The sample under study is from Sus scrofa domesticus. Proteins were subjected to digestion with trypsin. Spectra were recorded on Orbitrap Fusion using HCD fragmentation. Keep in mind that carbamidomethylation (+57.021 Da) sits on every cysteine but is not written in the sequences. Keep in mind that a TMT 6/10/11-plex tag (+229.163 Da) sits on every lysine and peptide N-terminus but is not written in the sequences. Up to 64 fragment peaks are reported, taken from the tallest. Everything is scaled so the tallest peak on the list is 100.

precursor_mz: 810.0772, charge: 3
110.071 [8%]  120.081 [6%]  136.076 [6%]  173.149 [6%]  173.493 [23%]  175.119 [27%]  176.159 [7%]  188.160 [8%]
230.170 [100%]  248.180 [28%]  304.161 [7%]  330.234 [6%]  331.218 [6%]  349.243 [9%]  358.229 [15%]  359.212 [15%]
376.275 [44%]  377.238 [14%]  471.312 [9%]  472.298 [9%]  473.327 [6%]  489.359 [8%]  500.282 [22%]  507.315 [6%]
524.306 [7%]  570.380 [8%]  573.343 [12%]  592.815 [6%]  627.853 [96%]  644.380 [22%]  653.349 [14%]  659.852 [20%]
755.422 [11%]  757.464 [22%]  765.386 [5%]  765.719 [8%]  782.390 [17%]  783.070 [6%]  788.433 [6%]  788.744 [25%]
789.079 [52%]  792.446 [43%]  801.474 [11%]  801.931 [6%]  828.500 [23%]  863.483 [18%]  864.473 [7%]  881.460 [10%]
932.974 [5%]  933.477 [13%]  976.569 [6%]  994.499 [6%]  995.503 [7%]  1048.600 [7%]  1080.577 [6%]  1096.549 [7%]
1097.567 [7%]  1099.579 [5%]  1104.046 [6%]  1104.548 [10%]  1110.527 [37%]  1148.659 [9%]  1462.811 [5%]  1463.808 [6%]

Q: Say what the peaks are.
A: 175.119 y1 +R; 304.161 y2 +E; 659.852 y9 2+; 377.238 b1 +F; 524.306 b2 +F; 653.349 b3 +E; 782.390 b4 +E; 881.460 b5 +V; 995.503 b6 +N; 1110.527 b7 +D; 932.974 b12 2+; 500.282 y4-CH4SO; 627.853 y9-CH4SO 2+; 765.386 y11-H2O 2+; 349.243 a1; 788.744 parent-CH4SO 3+; 120.081 imm(F); 230.170 intact tag; 789.079 parent-CH4SO 3+ 13C

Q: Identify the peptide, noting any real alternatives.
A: FFEEVNDPAKNDM[Oxidation]LER [confident]
Probable second peptide in the scan: EITALAPSTMK/2 at m/z 810.47, with 376.275 y1; 472.298 b2; 507.315 y2; 573.343 b3; 644.380 b4; 757.464 b5; 792.446 y5; 828.500 b6; 863.483 y6; 976.569 y7; 1148.659 y9